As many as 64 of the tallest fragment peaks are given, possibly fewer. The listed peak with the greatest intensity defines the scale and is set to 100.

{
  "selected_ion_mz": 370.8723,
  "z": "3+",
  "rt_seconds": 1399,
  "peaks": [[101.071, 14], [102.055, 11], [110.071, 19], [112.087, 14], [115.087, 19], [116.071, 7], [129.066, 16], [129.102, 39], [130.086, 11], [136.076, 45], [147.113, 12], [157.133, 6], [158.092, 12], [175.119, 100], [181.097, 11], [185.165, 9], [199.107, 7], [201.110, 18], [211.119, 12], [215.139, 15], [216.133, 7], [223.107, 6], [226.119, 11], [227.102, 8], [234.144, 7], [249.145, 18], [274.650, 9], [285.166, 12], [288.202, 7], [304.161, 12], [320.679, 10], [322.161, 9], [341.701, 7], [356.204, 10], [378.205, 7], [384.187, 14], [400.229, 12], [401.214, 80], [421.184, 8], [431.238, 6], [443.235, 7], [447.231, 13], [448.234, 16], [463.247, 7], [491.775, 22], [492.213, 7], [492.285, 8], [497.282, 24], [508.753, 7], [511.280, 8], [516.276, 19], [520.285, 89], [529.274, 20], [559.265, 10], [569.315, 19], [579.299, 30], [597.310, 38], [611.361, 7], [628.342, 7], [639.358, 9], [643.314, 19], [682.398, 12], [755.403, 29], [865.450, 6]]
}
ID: AGARPGSLPER, probability 99%
Modified residues: none
Chemical formula: C46H79N17O15
Calculated mass: 1109.5942 Da
Matched intensity: 52%
Bond coverage: 7 of 10
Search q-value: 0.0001
Protein match: Kinesin-like protein KIF7 (KIF7, Q2M1P5)
Residues the ladder does not order: A3-R4, P5-S7
Annotated peaks: 101.071 [a2] | 102.055 [Imm-E] | 112.087 [Imm-R-NH3] | 129.066 [b2] | 158.092 [y1-NH3] | 175.119 [y1] | 199.107 [internal-PE-CO] | 201.110 [y3++] | 227.102 [internal-PE] | 285.166 [internal-GAR] | 304.161 [y2] | 356.204 [b4] | 378.205 [y7++] | 384.187 [y3-NH3] | 401.214 [y3] | 491.775 [y9++] | 511.280 [y10-H2O++] | 520.285 [y10++] | 569.315 [a7] | 579.299 [b7-H2O] | 597.310 [b7] | 755.403 [y7]

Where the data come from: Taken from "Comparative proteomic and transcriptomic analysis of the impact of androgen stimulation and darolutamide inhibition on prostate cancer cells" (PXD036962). organism=Homo sapiens. Enzyme: trypsin. Acquisition details: instrument Q Exactive Plus, fragmentation HCD.